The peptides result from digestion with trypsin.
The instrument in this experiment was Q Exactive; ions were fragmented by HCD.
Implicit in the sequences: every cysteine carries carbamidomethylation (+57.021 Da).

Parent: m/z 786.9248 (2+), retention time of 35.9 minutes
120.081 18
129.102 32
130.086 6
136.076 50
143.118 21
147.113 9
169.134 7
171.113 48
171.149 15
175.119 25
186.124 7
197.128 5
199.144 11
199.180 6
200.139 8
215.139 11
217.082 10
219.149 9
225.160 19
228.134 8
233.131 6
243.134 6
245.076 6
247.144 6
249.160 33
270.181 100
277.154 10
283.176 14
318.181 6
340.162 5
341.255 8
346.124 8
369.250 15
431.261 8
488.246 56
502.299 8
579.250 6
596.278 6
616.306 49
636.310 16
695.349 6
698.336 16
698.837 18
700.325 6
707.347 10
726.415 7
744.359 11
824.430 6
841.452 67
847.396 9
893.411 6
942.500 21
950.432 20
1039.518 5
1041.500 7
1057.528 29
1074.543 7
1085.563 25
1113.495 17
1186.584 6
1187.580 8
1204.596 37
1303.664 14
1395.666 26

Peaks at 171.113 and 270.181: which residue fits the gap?
A gap of 99.068 fits valine (V), residue mass 99.068.

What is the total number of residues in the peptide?
The peptide is 16 residues long.

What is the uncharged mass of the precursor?
With 1.00728 as the proton mass, (m/z − 1.00728) × 2 = 1571.835 Da.

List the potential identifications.
GIVVFN[Deamidated]TPGANANAVK
Estimated probability: 99%

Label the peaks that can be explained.
imm. F 120.08, y1-H2O 129.10, y1-NH3 130.09, a2 143.12, y1 147.11, b2 171.11, b3 270.18, int. PGAN 340.16, a4 341.26, b4 369.25, y4 431.26, y5 502.30, y9-NH3 824.43, y9 841.45, y10 942.50, y11-H2O 1039.52, y11 1057.53, y12-H2O 1186.58, y12-H2O isotope 1187.58, y12 1204.60, y13 1303.66

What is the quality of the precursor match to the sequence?
The calculated value is m/z 786.9227, and the resulting error is +2.7 ppm.

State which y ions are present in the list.
y1, y4, y5, y9, y10, y11, y12 and y13.